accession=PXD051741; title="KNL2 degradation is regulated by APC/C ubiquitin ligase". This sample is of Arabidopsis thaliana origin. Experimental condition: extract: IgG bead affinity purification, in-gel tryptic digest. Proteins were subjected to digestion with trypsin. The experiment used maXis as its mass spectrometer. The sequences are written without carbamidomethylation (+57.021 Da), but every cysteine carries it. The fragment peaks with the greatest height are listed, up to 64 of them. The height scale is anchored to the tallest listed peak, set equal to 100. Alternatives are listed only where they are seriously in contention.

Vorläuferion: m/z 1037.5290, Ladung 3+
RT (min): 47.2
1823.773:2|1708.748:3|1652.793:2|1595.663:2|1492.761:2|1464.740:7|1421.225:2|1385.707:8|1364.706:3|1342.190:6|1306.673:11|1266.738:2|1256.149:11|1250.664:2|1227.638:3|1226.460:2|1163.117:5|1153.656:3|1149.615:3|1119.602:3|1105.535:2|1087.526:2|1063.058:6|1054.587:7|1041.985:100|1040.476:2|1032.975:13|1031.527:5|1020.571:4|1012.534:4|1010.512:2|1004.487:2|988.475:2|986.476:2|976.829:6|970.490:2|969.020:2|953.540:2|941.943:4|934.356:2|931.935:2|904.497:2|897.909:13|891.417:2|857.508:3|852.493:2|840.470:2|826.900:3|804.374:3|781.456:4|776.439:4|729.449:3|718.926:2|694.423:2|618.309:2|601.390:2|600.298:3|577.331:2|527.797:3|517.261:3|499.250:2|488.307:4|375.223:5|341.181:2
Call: VTSASATGESLTSEQQN[Ammonia-loss]GLLVTTASPHSLLK (very low)
Interpreted peaks:
1823.773:2 (none)|1708.748:3 (none)|1652.793:2 (none)|1595.663:2 (none)|1492.761:2 (none)|1464.740:7 (none)|1421.225:2 (none)|1385.707:8 (none)|1364.706:3 (none)|1342.190:6 (none)|1306.673:11 (none)|1266.738:2 (y12+)|1256.149:11 (none)|1250.664:2 (none)|1227.638:3 (none)|1226.460:2 (none)|1163.117:5 (none)|1153.656:3 (y11+)|1149.615:3 (none)|1119.602:3 (none)|1105.535:2 (b12+)|1087.526:2 (b12-H2O+)|1063.058:6 (none)|1054.587:7 (y10+)|1041.985:100 (none)|1040.476:2 (none)|1032.975:13 (none)|1031.527:5 (prec-H2O+++)|1020.571:4 (none)|1012.534:4 (none)|1010.512:2 (none)|1004.487:2 (b11+)|988.475:2 (none)|986.476:2 (b11-H2O+)|976.829:6 (none)|970.490:2 (none)|969.020:2 (none)|953.540:2 (y9+)|941.943:4 (none)|934.356:2 (none)|931.935:2 (none)|904.497:2 (none)|897.909:13 (none)|891.417:2 (none)|857.508:3 (none)|852.493:2 (y8+)|840.470:2 (none)|826.900:3 (none)|804.374:3 (b9+)|781.456:4 (y7+)|776.439:4 (none)|729.449:3 (none)|718.926:2 (y14++)|694.423:2 (y6+)|618.309:2 (b7+)|601.390:2 (none)|600.298:3 (b7-H2O+)|577.331:2 (y11++)|527.797:3 (y10++)|517.261:3 (b6+)|499.250:2 (b6-H2O+)|488.307:4 (none)|375.223:5 (none)|341.181:2 (b4-H2O+)